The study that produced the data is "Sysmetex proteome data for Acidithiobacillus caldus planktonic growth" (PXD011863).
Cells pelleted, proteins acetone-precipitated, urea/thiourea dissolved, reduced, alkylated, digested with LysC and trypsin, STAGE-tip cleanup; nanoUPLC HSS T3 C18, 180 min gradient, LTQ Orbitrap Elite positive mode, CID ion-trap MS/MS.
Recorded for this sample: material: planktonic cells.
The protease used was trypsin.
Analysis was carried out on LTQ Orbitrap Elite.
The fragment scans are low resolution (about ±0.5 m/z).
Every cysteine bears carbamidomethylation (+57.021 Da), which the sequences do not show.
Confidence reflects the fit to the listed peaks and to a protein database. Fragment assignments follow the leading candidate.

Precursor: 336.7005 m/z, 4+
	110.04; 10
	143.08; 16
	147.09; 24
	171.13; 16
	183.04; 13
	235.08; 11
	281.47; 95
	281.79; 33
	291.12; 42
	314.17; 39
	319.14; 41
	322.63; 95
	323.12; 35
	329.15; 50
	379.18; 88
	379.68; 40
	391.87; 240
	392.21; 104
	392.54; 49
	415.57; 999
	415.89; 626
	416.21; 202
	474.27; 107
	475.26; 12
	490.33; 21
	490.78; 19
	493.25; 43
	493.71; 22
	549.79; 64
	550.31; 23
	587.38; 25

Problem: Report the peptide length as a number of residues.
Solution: The peptide is 13 residues long.

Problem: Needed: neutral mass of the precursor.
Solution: 1342.773 Da, from (m/z − 1.00728) × 4.

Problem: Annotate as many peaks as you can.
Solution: Imm-H 110.04 | y1 147.09 | b2 171.13 | b7++ 322.63 | b8++ 379.18 | y11+++ 391.87 | y12+++ 415.57 | y4 474.27 | y4 isotope 475.26 | y9++ 490.33 | b10++ 493.25

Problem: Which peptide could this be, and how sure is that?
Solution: VAGHAAHILDIVK [high]

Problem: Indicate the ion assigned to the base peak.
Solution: That's y12+++ at m/z 415.57, in other words the last 12 residues (AGHAAHILDIVK), charge 3+.

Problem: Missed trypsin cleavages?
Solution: It has none.

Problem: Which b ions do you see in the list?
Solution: b2, b7, b8 and b10.

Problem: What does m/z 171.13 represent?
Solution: The ion at m/z 171.13 is b2, corresponding to the first 2 residues (VA), charge 1+.